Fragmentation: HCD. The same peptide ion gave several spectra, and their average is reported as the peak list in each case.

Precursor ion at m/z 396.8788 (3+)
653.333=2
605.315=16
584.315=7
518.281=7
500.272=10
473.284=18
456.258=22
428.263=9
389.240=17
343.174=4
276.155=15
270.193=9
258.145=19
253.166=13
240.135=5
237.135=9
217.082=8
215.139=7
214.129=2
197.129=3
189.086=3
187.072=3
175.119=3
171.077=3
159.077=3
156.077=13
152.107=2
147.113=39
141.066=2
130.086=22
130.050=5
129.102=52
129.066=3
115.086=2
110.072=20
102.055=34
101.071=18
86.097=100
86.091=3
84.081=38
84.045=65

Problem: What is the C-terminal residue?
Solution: That is lysine (K).

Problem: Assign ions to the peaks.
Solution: 147.113 y1 +K, 276.155 y2 +E, 389.240 y3 +L, 518.281 y4 +E, 605.315 y5 +S, 270.193 b2 +IR, 456.258 b4 +GE, 584.315 b5 +Q, 129.102 y1-H2O, 130.086 y1-NH3, 258.145 y2-H2O, 500.272 y4-H2O, 253.166 b2-NH3, 653.333 b6-H2O, 428.263 a4, 159.077 int(GE-CO), 187.072 int(GE), 189.086 int(SE-CO), 214.129 int(RG), 217.082 int(SE), 343.174 int(RGE), 84.045 immonium E-H2O, 84.081 immonium K-NH3, 86.097 immonium L/I, 101.071 immonium Q, 102.055 immonium E

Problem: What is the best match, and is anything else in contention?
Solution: IRGEQSELEK (confidence 99%)

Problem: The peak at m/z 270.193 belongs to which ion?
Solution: At m/z 270.193: b2, corresponding to the first 2 residues (IR), charge 1+.

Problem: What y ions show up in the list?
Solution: y1, y2, y3, y4 and y5.